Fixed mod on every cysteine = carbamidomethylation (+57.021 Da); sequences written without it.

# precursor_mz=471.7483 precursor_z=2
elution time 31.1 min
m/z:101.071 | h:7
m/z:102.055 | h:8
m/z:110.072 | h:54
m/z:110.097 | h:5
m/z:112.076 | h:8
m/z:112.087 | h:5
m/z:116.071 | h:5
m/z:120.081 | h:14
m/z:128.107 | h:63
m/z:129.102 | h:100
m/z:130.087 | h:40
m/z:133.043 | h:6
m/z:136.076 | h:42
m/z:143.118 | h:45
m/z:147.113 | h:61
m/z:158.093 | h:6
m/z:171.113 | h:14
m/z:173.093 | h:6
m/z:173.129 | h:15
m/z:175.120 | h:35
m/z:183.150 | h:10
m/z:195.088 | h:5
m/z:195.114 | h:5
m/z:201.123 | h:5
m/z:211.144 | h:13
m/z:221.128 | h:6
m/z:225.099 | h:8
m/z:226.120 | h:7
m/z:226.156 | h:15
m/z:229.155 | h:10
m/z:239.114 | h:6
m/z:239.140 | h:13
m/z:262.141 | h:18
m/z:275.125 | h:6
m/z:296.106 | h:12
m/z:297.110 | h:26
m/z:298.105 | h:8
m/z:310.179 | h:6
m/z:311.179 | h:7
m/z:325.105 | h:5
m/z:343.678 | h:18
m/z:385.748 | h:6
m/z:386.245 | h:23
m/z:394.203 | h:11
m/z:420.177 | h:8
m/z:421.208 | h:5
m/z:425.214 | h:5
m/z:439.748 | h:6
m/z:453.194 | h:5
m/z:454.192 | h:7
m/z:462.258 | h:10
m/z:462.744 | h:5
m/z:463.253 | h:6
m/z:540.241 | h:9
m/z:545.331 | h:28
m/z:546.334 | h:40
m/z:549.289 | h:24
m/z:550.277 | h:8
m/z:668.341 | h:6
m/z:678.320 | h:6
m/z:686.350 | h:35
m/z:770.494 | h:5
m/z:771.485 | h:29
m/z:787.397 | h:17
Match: [Acetyl]-LTHSSIDK
ID confidence: 85%
Close rivals: another sequence or form, 15%
Modifications: acetylation on the N-terminus; Mass error: +0.3 ppm; Residues the ladder does not order: S5-I6
Ion assignments: [(147.113, "y1+"), (262.141, "y2+"), (462.258, "y4+"), (549.289, "y5+"), (686.350, "y6+"), (343.678, "y6++"), (787.397, "y7+"), (129.102, "y1-H2O+"), (130.087, "y1-NH3+"), (668.341, "y6-H2O+"), (239.140, "b2-H2O+"), (128.107, "a1+"), (229.155, "a2+"), (462.744, "parent-H2O++"), (425.214, "internal-HSSI"), (110.072, "H immonium")]

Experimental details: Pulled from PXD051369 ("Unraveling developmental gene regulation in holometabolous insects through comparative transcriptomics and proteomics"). Sampled organism(s): Bombyx mori. Enzymatic digestion was performed using trypsin. Acquisition details: instrument Orbitrap Exploris 480, fragmentation HCD.